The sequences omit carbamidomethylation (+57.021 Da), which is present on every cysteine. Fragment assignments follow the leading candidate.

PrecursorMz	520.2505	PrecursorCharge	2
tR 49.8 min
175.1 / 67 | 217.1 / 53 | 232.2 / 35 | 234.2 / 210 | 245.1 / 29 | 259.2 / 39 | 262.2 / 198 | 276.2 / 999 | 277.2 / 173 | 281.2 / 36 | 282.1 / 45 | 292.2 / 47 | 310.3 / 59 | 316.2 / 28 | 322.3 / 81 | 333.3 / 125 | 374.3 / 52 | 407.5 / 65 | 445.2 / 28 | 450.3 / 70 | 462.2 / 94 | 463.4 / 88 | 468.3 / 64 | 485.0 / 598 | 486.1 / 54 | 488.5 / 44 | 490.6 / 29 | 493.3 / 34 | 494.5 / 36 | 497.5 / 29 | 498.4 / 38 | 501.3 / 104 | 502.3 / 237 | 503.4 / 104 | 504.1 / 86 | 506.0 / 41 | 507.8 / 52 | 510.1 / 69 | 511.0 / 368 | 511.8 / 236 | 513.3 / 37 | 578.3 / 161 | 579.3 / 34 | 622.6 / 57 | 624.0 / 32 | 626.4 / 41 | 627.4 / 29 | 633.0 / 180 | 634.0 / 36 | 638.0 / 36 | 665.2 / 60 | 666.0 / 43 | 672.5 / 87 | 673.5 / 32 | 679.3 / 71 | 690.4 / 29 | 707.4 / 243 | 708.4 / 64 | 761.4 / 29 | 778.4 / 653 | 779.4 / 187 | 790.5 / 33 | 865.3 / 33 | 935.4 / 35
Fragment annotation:
- 175.1: y1
- 322.3: y2
- 450.3: y3
- 578.3: y4
- 707.4: y5
- 778.4: y6
- 262.2: b2
- 333.3: b3
- 462.2: b4
- 761.4: y6-NH3
- 245.1: b2-NH3
- 316.2: b3-NH3
- 445.2: b4-NH3
- 234.2: a2
- 511.0: precursor-H2O++
- 579.3: y4 13C
- 708.4: y5 13C
- 779.4: y6 13C
Putative peptide: NFAEQQFR
P(correct): 99%
Elemental formula: C46H66N14O14
Calculated monoisotopic mass: 1038.4883 Da
Error: -1.8 ppm
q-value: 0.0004
From protein: Uncharacterized protein (A0A8W8P4B7)
Position in protein: 134-141
Organism: Magallana gigas

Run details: Derived from Magallana gigas. Recorded for this sample: material: gill mitochondria; extract: phosphoprotein-enriched mitochondrial proteins. The digest was prepared with trypsin. Which fragmentation method? CID. The fragment scans are low resolution (about ±0.5 m/z).